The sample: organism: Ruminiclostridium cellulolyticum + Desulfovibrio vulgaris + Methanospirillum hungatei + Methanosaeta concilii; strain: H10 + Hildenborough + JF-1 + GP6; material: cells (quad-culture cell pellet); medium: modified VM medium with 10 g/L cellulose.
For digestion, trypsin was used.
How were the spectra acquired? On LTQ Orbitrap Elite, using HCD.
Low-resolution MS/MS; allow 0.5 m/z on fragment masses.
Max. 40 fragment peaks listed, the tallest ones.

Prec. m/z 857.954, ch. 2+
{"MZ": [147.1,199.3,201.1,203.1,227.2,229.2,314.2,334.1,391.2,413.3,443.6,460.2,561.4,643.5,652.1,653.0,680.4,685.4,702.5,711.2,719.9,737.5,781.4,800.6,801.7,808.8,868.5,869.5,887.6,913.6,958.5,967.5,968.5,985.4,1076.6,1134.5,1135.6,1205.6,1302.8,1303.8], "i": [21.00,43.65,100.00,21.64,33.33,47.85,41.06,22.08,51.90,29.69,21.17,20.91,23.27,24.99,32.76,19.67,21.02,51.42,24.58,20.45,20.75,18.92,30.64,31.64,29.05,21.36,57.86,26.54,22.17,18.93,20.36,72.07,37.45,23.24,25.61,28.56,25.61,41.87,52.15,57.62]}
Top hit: VPDTPEYIDGLINLR
Match confidence: almost certain, 99%
Modified residues: none | Monoisotopic mass: 1713.8938 Da | Intensity explained: 25% | Cleavages seen: 8 of 14 | Source protein: CheW protein (Ccel_2099, B8I411) | Organism: Ruminiclostridium cellulolyticum | Residues whose order the peaks leave open: P2-D3, G10-R15
Ions assigned: 1302.8 -> y11, 685.4 -> y6, 1205.6 -> y10, 652.1 -> y11++, 800.6 -> y7, 413.3 -> b4, 1076.6 -> y9, 702.5 -> y12++, 808.8 -> y14++, 913.6 -> y8